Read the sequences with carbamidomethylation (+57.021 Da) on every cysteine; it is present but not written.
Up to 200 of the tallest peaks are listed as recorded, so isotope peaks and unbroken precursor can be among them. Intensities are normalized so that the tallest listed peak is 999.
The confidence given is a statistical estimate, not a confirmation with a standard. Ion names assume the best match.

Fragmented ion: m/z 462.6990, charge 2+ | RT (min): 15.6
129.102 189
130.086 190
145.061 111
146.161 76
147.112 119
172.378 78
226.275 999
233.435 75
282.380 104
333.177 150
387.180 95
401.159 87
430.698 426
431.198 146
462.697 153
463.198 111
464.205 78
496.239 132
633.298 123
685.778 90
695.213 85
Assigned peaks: prec-CH4SO++ 430.70, y1-NH3 130.09, y1-H2O 129.10, prec++ 462.70, y3 333.18, prec-CH4SO++ M+1 431.20, y4 496.24, y5 633.30, y1 147.11, b2 145.06, prec++ M+1 463.20
ID: SGM[Oxidation]HYGEK (very strong, 99%)
Elemental formula: C38H57N11O14S | Monoisotopic mass: 923.3807 Da | Precursor mass error: +3.0 ppm | Share of listed intensity explained: 51% | Cleavages seen: 5 of 7 | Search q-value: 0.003 | Observed mass: 923.383 Da | Order not shown by the fragments: S1-G2, G6-E7

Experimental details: Species in the dataset: Synechocystis sp. PCC 6803 and Chlamydomonas reinhardtii. Protein digestion was performed with trypsin. Fragmented by HCD.